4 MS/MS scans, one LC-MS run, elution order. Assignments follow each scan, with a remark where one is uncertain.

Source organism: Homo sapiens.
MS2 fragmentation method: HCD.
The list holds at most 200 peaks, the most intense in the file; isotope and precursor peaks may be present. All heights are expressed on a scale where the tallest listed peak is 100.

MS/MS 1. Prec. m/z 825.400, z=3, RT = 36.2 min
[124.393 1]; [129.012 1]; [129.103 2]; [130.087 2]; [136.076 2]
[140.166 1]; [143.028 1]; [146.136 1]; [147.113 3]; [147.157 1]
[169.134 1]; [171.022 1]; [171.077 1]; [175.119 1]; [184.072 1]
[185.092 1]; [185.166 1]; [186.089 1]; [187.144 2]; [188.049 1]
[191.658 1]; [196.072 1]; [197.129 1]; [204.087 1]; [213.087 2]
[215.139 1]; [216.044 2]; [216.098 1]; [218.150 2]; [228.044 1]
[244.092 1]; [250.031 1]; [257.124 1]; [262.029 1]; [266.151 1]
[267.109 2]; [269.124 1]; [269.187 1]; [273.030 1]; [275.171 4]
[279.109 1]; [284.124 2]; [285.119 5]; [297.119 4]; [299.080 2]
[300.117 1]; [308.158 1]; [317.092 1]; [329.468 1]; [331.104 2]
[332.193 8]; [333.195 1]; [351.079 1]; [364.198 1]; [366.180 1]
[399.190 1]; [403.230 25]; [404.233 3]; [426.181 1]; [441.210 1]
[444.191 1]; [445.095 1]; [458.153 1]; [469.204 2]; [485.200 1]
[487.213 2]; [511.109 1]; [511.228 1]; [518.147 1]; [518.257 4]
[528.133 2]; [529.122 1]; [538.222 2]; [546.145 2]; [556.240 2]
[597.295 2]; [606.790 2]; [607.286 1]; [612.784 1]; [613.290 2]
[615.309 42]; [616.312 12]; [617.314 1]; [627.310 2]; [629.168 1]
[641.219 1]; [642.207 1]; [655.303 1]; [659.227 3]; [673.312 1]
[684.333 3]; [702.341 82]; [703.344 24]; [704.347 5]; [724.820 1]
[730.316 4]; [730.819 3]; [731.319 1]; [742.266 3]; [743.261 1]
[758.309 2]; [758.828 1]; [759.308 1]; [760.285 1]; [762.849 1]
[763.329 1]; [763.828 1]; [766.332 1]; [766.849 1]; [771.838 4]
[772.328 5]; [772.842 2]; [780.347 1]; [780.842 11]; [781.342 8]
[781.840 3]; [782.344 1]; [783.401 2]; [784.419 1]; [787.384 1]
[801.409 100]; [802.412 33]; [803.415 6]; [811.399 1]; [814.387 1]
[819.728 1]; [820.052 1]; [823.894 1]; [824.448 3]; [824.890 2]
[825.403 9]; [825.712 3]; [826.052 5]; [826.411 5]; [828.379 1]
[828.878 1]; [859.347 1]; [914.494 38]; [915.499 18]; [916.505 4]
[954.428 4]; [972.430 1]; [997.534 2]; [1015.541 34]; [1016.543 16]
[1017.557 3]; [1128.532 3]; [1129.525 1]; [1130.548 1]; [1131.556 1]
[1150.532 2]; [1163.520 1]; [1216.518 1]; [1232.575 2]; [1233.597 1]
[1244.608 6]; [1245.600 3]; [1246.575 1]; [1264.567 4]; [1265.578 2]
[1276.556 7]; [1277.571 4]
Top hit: IREN[Deamidated]ISEWRNC[Carbamidomethyl]TIVSPDAGGAK
Match confidence: 0.30
Alternative assignments: IRENISEWRN[Deamidated]C[Carbamidomethyl]TIVSPDAGGAK (0.30); IRENISEWRNC[Carbamidomethyl]TIVSPDAGGAK picked at isotope +1 (0.20); IRENISEWR[Deamidated]NC[Carbamidomethyl]TIVSPDAGGAK (0.05)
Taxon: Homo sapiens
Neutral mass: 2473.178 Da
Fragment ions under the best match: 147.113 y1, 218.150 y2, 275.171 y3, 332.193 y4, 403.230 y5, 518.257 y6, 615.309 y7, 308.158 y7^2+, 702.341 y8, 801.409 y9, 914.494 y10, 1015.541 y11, 129.103 y1-18, 130.087 y1-17, 597.295 y7-18, 684.333 y8-18, 783.401 y9-18, 997.534 y11-18, 819.728 prec-17^3+, 825.403 prec^3+, 185.092 internal SP, 186.089 internal AGG, 187.144 internal TI-28, 197.129 internal TI-18, 213.087 internal PD, 215.139 internal TI, 244.092 internal DAG, 257.124 internal AGGA, 284.124 internal PDA, 300.117 internal SPD, 399.190 internal VSPD, 469.204 internal PDAGGA, 333.195 y4 iso1, 404.233 y5 iso1, 616.312 y7 iso1, 617.314 y7 iso2, 703.344 y8 iso1, 704.347 y8 iso2, 802.412 y9 iso1, 803.415 y9 iso2, 915.499 y10 iso1, 916.505 y10 iso2, 1016.543 y11 iso1

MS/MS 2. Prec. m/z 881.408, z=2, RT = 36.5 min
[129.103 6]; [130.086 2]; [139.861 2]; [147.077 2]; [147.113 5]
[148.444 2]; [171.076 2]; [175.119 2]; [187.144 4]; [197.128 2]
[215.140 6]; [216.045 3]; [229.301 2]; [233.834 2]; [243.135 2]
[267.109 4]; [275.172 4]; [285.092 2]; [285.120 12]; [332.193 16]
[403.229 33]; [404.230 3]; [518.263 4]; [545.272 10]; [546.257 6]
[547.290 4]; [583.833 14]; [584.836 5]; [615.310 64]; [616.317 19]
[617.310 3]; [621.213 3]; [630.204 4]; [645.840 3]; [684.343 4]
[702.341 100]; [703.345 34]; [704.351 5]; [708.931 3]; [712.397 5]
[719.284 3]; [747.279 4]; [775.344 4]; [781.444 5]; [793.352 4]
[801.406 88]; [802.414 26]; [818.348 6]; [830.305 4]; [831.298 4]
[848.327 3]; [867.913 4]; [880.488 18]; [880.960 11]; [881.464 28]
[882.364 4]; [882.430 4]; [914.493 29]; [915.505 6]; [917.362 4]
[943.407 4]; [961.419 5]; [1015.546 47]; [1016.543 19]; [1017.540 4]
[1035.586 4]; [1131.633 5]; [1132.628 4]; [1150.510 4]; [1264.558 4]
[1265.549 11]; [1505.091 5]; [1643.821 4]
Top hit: EWRN[Deamidated]C[Carbamidomethyl]TIVSPDAGGAK
Match confidence: 0.85
Modified residues: deamidation on N4 and carbamidomethylation on C5
Taxon: Homo sapiens
Neutral mass: 1760.801 Da
Fragment ions: 147.113 y1, 275.172 y3, 332.193 y4, 403.229 y5, 518.263 y6, 615.310 y7, 702.341 y8, 801.406 y9, 914.493 y10, 1015.546 y11, 747.279 b5, 848.327 b6, 961.419 b7, 129.103 y1-18, 130.086 y1-17, 943.407 b7-18, 187.144 internal TI-28, 197.128 internal TI-18, 215.140 internal TI, 404.230 y5 iso1, 616.317 y7 iso1, 703.345 y8 iso1, 704.351 y8 iso2, 802.414 y9 iso1, 1016.543 y11 iso1, 1017.540 y11 iso2

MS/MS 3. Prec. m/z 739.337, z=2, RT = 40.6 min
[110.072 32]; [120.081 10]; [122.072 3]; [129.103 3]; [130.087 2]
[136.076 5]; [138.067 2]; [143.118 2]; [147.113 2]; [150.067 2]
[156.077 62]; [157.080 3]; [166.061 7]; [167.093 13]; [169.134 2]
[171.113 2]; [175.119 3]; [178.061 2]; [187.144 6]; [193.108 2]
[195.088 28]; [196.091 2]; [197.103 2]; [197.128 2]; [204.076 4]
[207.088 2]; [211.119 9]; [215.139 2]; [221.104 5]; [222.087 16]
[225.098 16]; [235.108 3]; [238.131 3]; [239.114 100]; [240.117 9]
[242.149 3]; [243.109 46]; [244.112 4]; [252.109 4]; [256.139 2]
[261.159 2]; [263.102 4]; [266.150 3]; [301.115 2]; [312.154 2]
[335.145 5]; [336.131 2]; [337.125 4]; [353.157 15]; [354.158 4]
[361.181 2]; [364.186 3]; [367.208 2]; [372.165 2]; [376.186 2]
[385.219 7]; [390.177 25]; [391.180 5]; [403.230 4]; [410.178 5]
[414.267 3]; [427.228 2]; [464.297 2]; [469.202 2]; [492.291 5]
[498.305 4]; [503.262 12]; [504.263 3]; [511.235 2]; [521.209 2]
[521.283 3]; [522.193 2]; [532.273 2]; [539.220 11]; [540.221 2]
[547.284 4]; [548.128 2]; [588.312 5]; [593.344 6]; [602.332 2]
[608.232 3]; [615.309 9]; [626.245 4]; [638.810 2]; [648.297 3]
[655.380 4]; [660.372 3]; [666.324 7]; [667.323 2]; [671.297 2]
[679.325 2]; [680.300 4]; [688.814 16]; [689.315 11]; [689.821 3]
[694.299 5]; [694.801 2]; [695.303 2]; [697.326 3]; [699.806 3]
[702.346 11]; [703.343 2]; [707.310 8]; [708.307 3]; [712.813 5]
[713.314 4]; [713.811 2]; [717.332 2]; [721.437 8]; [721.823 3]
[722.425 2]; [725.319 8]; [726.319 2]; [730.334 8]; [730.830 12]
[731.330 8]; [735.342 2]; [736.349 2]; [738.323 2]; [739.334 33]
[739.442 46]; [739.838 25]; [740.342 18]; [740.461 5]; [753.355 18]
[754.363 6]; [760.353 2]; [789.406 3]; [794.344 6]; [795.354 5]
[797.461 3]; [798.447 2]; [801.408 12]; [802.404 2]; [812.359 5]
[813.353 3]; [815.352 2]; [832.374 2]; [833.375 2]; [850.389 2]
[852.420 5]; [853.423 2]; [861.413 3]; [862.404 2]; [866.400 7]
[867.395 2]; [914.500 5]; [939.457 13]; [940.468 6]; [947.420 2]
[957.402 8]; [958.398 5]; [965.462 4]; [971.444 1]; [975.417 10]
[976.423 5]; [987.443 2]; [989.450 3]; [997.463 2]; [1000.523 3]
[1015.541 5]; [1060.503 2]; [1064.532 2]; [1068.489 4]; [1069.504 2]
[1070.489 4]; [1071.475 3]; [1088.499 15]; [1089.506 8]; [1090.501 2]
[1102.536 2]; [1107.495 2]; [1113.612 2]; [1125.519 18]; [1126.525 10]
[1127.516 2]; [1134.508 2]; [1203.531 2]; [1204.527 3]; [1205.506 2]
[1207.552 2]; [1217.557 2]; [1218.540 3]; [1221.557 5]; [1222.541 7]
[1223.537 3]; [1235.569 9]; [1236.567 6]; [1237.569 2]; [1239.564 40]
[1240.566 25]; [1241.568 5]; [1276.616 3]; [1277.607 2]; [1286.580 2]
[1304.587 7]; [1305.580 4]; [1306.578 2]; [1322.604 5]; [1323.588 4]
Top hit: THNGESVSYLFSH
Match confidence: 0.99
Modified residues: none
Neutral mass: 1476.659 Da
Fragment ions: 156.077 y1, 243.109 y2, 390.177 y3, 503.262 y4, 666.324 y5, 753.355 y6, 852.420 y7, 939.457 y8, 1068.489 y9, 1125.519 y10, 1239.564 y11, 688.814 y12^2+, 239.114 b2, 353.157 b3, 410.178 b4, 539.220 b5, 725.319 b7, 812.359 b8, 975.417 b9, 1088.499 b10, 1235.569 b11, 1322.604 b12, 138.067 y1-18, 225.098 y2-18, 372.165 y3-18, 735.342 y6-18, 1221.557 y11-18, 1222.541 y11-17, 680.300 y12-17^2+, 221.104 b2-18, 335.145 b3-18, 336.131 b3-17, 521.209 b5-18, 522.193 b5-17, 707.310 b7-18, 794.344 b8-18, 957.402 b9-18, 1070.489 b10-18, 1071.475 b10-17, 1217.557 b11-18, 1218.540 b11-17, 1304.587 b12-18, 211.119 a2, 697.326 a7, 947.420 a9, 1060.503 a10, 730.334 prec-18^2+, 730.830 prec-17^2+, 739.334 prec^2+, 235.108 internal FS, 252.109 internal HN, 261.159 internal LF, 301.115 internal NGE, 364.186 internal SYL, 110.072 immonium H, 120.081 immonium F, 136.076 immonium Y, 157.080 y1 iso1, 240.117 b2 iso1, 244.112 y2 iso1, 354.158 b3 iso1, 391.180 y3 iso1, 504.263 y4 iso1, 540.221 b5 iso1, 667.323 y5 iso1, 689.315 y12^2+ iso1, 689.821 y12^2+ iso2, 708.307 b7-18 iso1, 726.319 b7 iso1, 731.330 prec-17^2+ iso1, 739.838 prec^2+ iso1, 740.342 prec^2+ iso2, 754.363 y6 iso1, 795.354 b8-18 iso1, 853.423 y7 iso1, 940.468 y8 iso1, 958.398 b9-18 iso1, 976.423 b9 iso1, 1089.506 b10 iso1, 1090.501 b10 iso2, 1126.525 y10 iso1, 1223.537 y11-17 iso1, 1236.567 b11 iso1, 1237.569 b11 iso2, 1240.566 y11 iso1, 1241.568 y11 iso2, 1305.580 b12-18 iso1, 1306.578 b12-18 iso2

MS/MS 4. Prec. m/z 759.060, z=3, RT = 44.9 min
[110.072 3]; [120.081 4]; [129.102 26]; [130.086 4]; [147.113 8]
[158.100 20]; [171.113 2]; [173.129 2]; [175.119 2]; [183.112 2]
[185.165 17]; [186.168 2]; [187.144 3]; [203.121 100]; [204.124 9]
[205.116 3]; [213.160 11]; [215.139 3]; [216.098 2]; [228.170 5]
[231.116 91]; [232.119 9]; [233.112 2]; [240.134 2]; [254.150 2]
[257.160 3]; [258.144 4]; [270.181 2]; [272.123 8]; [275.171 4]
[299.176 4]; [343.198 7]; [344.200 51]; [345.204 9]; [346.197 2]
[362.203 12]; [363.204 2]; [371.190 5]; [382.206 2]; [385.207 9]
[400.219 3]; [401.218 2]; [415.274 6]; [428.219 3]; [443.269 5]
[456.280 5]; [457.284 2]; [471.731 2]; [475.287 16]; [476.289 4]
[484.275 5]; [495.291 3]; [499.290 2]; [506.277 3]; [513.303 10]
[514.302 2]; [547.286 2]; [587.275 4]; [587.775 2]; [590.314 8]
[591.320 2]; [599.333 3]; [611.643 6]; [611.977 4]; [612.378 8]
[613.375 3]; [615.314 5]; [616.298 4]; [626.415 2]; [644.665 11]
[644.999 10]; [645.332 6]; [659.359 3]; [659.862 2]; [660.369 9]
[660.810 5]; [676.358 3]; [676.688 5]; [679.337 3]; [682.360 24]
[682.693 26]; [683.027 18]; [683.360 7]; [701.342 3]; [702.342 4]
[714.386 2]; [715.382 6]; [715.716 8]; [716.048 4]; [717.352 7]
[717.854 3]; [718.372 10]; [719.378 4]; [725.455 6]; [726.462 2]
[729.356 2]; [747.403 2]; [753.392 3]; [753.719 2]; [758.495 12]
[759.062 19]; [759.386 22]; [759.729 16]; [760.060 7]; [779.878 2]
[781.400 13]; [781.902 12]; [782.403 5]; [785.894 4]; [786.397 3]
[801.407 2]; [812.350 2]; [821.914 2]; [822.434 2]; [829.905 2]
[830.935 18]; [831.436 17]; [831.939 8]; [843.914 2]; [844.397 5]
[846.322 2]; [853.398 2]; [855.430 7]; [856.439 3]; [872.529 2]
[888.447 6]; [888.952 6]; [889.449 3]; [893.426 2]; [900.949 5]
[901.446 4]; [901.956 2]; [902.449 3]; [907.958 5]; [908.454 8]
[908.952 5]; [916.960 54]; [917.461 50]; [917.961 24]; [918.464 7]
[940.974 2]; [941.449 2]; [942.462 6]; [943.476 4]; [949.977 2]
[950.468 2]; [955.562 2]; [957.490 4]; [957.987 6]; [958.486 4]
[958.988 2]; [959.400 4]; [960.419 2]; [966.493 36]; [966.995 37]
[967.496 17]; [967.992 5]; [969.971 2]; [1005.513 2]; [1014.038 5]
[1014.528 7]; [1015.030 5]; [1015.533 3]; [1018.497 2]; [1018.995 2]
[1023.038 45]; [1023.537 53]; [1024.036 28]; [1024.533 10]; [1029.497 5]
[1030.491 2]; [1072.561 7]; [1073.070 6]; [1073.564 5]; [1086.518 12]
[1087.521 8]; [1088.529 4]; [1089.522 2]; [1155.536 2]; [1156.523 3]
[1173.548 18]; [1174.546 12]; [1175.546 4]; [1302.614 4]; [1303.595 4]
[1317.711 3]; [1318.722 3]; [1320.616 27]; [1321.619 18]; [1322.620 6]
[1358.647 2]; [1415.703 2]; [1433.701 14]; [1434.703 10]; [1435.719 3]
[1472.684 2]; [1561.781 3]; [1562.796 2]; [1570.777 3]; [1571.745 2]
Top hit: MVLVGDVKDRVAILVDDMADT
Match confidence: 0.90
Modified residues: none
Neutral mass: 2274.158 Da
Fragment ions: 1433.701 y13, 717.352 y13^2+, 1561.781 y14, 781.400 y14^2+, 830.935 y15^2+, 888.447 y16^2+, 916.960 y17^2+, 966.493 y18^2+, 644.665 y18^3+, 1023.038 y19^2+, 682.360 y19^3+, 1072.561 y20^2+, 715.382 y20^3+, 231.116 b2, 344.200 b3, 443.269 b4, 615.314 b6, 714.386 b7, 1415.703 y13-18, 907.958 y17-18^2+, 908.454 y17-17^2+, 957.987 y18-17^2+, 1014.038 y19-18^2+, 1014.528 y19-17^2+, 203.121 a2, 415.274 a4, 753.392 prec-17^3+, 759.062 prec^3+, 171.113 internal VA, 185.165 internal VL-28, 213.160 internal VL, 228.170 internal VK, 270.181 internal LVG, 272.123 internal VGD, 343.198 internal DVK, 371.190 internal VGDV, 385.207 internal LVGD, 400.219 internal GDVK, 186.168 internal VL-28 iso1, 204.124 a2 iso1, 232.119 b2 iso1, 345.204 b3 iso1, 644.999 y18^3+ iso1, 645.332 y18^3+ iso2, 682.693 y19^3+ iso1, 683.027 y19^3+ iso2, 683.360 y19^3+ iso3, 715.716 y20^3+ iso1, 716.048 y20^3+ iso2, 717.854 y13^2+ iso1, 781.902 y14^2+ iso1, 782.403 y14^2+ iso2, 831.436 y15^2+ iso1, 831.939 y15^2+ iso2, 888.952 y16^2+ iso1, 889.449 y16^2+ iso2, 908.952 y17-17^2+ iso1, 917.461 y17^2+ iso1, 917.961 y17^2+ iso2, 918.464 y17^2+ iso3, 958.486 y18-17^2+ iso1, 958.988 y18-17^2+ iso2, 966.995 y18^2+ iso1, 967.496 y18^2+ iso2, 967.992 y18^2+ iso3, 1015.030 y19-17^2+ iso1, 1015.533 y19-17^2+ iso2, 1023.537 y19^2+ iso1, 1024.036 y19^2+ iso2, 1024.533 y19^2+ iso3, 1073.070 y20^2+ iso1, 1073.564 y20^2+ iso2, 1434.703 y13 iso1, 1435.719 y13 iso2, 1562.796 y14 iso1